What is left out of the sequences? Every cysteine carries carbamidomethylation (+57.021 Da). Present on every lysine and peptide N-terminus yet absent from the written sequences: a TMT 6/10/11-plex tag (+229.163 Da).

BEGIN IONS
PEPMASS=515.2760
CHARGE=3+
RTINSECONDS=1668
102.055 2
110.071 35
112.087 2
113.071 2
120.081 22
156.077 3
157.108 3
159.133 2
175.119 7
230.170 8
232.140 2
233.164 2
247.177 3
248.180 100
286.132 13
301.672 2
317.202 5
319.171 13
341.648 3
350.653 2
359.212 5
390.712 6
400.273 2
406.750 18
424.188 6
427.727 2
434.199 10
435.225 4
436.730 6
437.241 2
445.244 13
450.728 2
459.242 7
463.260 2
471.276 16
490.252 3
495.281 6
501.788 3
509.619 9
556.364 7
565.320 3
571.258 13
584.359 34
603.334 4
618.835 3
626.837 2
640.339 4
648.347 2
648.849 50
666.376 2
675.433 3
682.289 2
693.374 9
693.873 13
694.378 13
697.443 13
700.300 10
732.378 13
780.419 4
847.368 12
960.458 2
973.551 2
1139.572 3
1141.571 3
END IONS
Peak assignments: y1+ +R (175.119) | y2+ +G (232.140) | y3+ +S (319.171) | y4+ +D (434.199) | y5+ +H (571.258) | y5++ (286.132) | y6+ +E (700.300) | y6++ (350.653) | y7+ +F (847.368) | y7++ (424.188) | y8+ +I (960.458) | b1+ +S (317.202) | b3+ +PG (471.276) | b4+ +I (584.359) | b5+ +I (697.443) | b7+ +FE (973.551) | y1-H2O+ (157.108) | y6-H2O+ (682.289) | y6-H2O++ (341.648) | a4+ (556.364) | imm(E) (102.055) | imm(H) (110.071) | imm(R-NH3) (112.087) | imm(F) (120.081) | whole tag (230.170)
Putative IDs:
1. SPGIIFEHDSGR: secure, 99%
Mods: only the fixed ones
Molecular formula: C65[13C]4H107N18[15N]O21
Monoisotopic mass: 1542.7993 Da
Precursor mass error: +4.4 ppm
Backbone bonds with an ion: 10 of 11
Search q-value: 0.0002
Protein match: DNA-directed RNA polymerase subunit beta (rpoB, A0ABX6NLD5)
Location: 150-161
Order not fixed by the main ion series: P2-G3

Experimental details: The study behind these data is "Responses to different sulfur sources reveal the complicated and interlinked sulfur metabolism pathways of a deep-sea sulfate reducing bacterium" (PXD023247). Taxon: Oceanidesulfovibrio marinus. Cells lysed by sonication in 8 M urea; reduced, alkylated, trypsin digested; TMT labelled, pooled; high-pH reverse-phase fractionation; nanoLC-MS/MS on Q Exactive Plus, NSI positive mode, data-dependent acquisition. Recorded for this sample: run type: fraction series; strain: CS1; material: cells. Protein cleavage by trypsin. Mass spectrometer: Q Exactive Plus. Fragmentation method: HCD.